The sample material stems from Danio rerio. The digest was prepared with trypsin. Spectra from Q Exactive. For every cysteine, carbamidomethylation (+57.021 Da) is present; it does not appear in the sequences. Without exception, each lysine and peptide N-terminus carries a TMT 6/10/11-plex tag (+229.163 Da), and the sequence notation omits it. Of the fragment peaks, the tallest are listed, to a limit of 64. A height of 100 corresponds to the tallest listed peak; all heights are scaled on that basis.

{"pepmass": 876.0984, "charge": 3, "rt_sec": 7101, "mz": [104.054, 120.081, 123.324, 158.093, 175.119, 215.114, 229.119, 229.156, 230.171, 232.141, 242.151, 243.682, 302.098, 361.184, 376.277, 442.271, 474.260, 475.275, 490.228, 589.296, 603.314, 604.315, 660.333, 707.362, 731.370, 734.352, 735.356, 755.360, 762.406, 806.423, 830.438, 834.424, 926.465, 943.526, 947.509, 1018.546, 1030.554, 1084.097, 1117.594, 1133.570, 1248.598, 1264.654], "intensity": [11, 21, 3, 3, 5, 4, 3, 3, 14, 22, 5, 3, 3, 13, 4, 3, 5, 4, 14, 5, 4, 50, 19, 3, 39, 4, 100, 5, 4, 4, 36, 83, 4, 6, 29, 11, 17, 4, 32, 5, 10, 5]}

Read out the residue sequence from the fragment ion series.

Precursor m/z 876.0984 at 3+ works out to 2625.273 Da neutral mass.

We read the y series from the C-terminus, starting from water plus a proton (19.018):
y1 175.119: +156.101 = R
y2 232.141: +57.022 = G
y3 361.184: +129.043 = E
y4 490.228: +129.044 = E
y5 589.296: +99.068 = V
y6 660.333: +71.037 = A
y7 731.370: +71.037 = A
y8 830.438: +99.068 = V
y9 943.526: +113.088 = L/I
y10 1030.554: +87.028 = S
y11 1117.594: +87.040 = S
y12 1264.654: +147.060 = F
How far from the last y ion to MH+? 1361.63 = a gap that this step does not resolve

Start at 1.007 (a proton) and follow the b series from the N-terminus:
b ion 475.275: +474.268 = a gap that this step does not resolve
b ion 604.315: +129.040 = E
b ion 735.356: +131.041 = M
b ion 834.424: +99.068 = V
b ion 947.509: +113.085 = L/I
b ion 1018.546: +71.037 = A
b ion 1133.570: +115.024 = D
b ion 1248.598: +115.028 = D

From b 1248.598, y 1264.654 and the neutral mass: 114.04 = N

Combined: [474.268 Da]EMVLADDNFSSLVAAVEEGR. These steps give only the mass of each gap. I and L are not distinguished.

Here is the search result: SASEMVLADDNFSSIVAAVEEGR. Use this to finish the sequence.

474.268 Da is (+229.16)-SAS, whose residues add up to 474.264.
Total: 2625.280 Da calculated, 2625.273 Da from the precursor.

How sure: 99%
Explained peaks: 175.119 is y1 | 232.141 is y2 | 361.184 is y3 | 490.228 is y4 | 589.296 is y5 | 660.333 is y6 | 731.370 is y7 | 830.438 is y8 | 943.526 is y9 | 1030.554 is y10 | 1117.594 is y11 | 1264.654 is y12 | 475.275 is b3 | 604.315 is b4 | 735.356 is b5 | 834.424 is b6 | 947.509 is b7 | 1018.546 is b8 | 1133.570 is b9 | 1248.598 is b10 | 158.093 is y1-NH3 | 215.114 is y2-NH3 | 707.362 is a5 | 229.119 is internal-VE | 242.151 is internal-VAA | 302.098 is internal-ADD | 104.054 is immonium M | 120.081 is immonium F | 230.171 is intact tag